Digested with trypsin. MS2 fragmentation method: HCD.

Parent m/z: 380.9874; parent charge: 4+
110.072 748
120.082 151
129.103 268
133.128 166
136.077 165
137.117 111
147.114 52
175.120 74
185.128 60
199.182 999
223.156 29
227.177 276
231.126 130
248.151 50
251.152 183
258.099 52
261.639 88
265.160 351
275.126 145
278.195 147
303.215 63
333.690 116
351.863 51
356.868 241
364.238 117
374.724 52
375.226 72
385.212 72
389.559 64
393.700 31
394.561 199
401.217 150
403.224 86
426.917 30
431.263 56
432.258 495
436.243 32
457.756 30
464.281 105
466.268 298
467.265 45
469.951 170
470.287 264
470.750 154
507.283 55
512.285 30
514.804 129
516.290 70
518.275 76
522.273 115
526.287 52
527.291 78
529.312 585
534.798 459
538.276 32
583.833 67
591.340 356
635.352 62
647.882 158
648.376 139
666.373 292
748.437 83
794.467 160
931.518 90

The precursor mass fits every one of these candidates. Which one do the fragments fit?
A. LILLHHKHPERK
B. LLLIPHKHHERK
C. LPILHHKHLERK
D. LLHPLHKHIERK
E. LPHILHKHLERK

A fits best. Totals of matched b and y ions: 17 for A, 10 for B, 4 for C, 7 for D and 4 for E.

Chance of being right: 99%
Peak assignments:
110.072 imm(H)
129.103 y1-H2O+
147.114 y1+
199.182 a2+
223.156 int LH-CO
227.177 b2+
251.152 int LH
265.160 y4++
275.126 int HH
303.215 y2+
333.690 y5++
356.868 y8+++
364.238 b6++
394.561 y9+++
403.224 int HHK
432.258 y3+
457.756 y7-NH3++
466.268 y7++
469.951 y11+++
470.287 y11+++ isotope
512.285 y4-NH3+
526.287 y8-NH3++
529.312 y4+
534.798 y8++
591.340 y9++
647.882 y10++
666.373 y5+
794.467 y6+